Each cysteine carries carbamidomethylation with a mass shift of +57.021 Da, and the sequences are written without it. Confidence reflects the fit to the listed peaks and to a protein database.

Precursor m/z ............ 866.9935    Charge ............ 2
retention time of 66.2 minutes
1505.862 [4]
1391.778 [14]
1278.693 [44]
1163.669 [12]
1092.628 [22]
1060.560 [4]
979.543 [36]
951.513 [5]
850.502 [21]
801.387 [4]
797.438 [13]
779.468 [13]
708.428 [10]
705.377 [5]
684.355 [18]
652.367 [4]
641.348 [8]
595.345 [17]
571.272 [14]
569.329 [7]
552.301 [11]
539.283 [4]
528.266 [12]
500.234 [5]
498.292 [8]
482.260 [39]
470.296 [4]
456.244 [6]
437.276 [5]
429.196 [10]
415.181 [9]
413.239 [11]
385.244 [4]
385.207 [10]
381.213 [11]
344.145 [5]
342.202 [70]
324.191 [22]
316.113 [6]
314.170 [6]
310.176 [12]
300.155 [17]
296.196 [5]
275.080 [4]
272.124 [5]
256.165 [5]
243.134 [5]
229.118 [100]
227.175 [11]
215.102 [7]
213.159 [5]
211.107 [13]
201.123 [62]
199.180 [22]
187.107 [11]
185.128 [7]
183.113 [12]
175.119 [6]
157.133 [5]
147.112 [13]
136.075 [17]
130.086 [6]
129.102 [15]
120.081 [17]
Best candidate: EVLIDAIEAALITAYK [secure, 99%]
Modifications: none | Monoisotopic mass: 1731.9659 Da | Precursor error: +3.8 ppm | Matched intensity: 78% | Organism: Thermoclostridium stercorarium | Observed mass: 1731.972 Da
Ion assignments:
229.118	b2
342.202	b3
201.123	a2
1278.693	y12
482.260	y4
979.543	y9
1092.628	y10
199.180	int(LI-CO)
324.191	b3-H2O
850.502	y8
136.075	imm Y
300.155	int(IDA)
595.345	y5
129.102	y1-H2O
1391.778	y13
779.468	y7
211.107	b2-H2O
147.112	y1
310.176	y2
1163.669	y11
227.175	int(LI)
381.213	y3
552.301	b5-H2O
413.239	int(LIDA)
429.196	int(DAIE)
385.207	int(AIEA)
708.428	y6
641.348	b6
185.128	int(AI)
314.170	int(AIE)
130.086	y1-NH3
243.134	int(IE)
213.159	int(VL)
437.276	b4-H2O
272.124	int(EAA)
256.165	int(AAL)
157.133	int(AI-CO)

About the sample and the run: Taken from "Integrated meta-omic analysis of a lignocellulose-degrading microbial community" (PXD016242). The sample: organism: SEM1b microbial consortium (Ruminiclostridium thermocellum, Coprothermobacter proteolyticus, Methanothermobacter thermautotrophicus and others); material: cells from culture; medium: spruce cellulose medium; time: 18 h. The protein sample was treated with trypsin for digestion. Mass spectrometer: Q Exactive. Fragmentation method: HCD.